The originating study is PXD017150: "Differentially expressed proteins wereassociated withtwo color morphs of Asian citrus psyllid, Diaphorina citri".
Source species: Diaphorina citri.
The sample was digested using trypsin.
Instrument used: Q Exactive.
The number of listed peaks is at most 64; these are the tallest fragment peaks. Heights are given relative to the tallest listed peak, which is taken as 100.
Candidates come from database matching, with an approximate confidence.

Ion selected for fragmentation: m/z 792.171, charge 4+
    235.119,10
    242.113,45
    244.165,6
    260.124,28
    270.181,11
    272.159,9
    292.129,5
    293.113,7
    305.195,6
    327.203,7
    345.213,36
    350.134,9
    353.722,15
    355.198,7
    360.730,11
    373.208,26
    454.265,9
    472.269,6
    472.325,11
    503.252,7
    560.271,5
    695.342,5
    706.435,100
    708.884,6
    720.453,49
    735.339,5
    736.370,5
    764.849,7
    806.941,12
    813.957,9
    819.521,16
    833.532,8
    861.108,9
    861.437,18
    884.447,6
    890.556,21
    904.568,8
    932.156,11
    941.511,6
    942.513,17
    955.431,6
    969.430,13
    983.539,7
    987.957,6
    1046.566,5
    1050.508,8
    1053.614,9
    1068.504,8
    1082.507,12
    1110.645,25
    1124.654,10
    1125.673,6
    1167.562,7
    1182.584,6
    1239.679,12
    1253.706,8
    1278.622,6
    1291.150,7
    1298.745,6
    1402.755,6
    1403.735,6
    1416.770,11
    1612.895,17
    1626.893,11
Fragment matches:
235.119 → internal-PH
242.113 → b3-H2O
260.124 → b3
270.181 → internal-GIV
272.159 → internal-TGI
292.129 → internal-GYA
305.195 → y5++
345.213 → y6-NH3++
353.722 → y6++
355.198 → b4-H2O
373.208 → b4
454.265 → b5-H2O
472.269 → b5
472.325 → y4
706.435 → y6
708.884 → y12++
813.957 → y14++
819.521 → y7
861.108 → y24+++
861.437 → y24+++ isotope
890.556 → y8
1053.614 → y9
1110.645 → y10
1253.706 → y11
1291.150 → y24++
1416.770 → y12
1626.893 → y14
Suggested sequence: TTGIVLDSGDGVSHTVPIYE[Methyl]GYALPHAILR (35%)
Precursor neutral mass: 3164.655 Da